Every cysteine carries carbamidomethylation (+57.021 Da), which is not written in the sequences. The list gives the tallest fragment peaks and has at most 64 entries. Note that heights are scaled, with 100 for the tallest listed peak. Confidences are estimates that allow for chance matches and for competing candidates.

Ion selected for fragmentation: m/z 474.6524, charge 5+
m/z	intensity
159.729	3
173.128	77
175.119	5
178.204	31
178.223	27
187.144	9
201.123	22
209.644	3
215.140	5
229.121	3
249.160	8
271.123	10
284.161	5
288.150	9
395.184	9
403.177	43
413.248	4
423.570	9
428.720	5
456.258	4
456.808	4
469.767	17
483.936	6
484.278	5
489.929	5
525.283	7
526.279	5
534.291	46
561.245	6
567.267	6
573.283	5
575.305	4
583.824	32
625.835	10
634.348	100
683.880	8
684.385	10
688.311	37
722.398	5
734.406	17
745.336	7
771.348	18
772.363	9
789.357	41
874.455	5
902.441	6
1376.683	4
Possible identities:
1) MRPSTDTITVTVENSHGLRVR (0.99)
Mods: none
Elemental formula: C98H169N33O33S
Calculated mass: 2368.2281 Da
Mass error: -1.1 ppm
Explained intensity: 72%
Backbone bonds with an ion: 11 of 20
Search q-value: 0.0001
Observed mass: 2368.226 Da
Residues the ladder does not order: M1-R2, P3-T5, N14-V20
Peak annotations: [(173.128, "int TV-CO"), (175.119, "y1"), (187.144, "int TI-CO"), (201.123, "int TV"), (215.140, "int TI"), (229.121, "int VE"), (271.123, "b2-NH3"), (288.150, "b2"), (395.184, "b7^2"), (456.258, "y12^3"), (469.767, "y8^2"), (525.283, "y9-H2O^2"), (534.291, "y9^2"), (573.283, "b5"), (575.305, "y10-NH3^2"), (583.824, "y10^2"), (625.835, "y11-NH3^2"), (634.348, "y11^2"), (683.880, "y12^2"), (684.385, "y12^2 iso1"), (688.311, "b6"), (734.406, "y13^2"), (771.348, "b7-H2O"), (789.357, "b7"), (902.441, "b8")]

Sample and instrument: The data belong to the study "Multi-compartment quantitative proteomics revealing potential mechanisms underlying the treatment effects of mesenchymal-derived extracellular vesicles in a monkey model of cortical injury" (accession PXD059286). The sample under study is from Macaca mulatta. Recorded for this sample: material: depleted plasma; health: cortical injury of primary motor cortex; time: 14 days after injury (before second infusion). The digest was prepared with trypsin. Fragmentation: HCD; instrument: Orbitrap Fusion Lumos.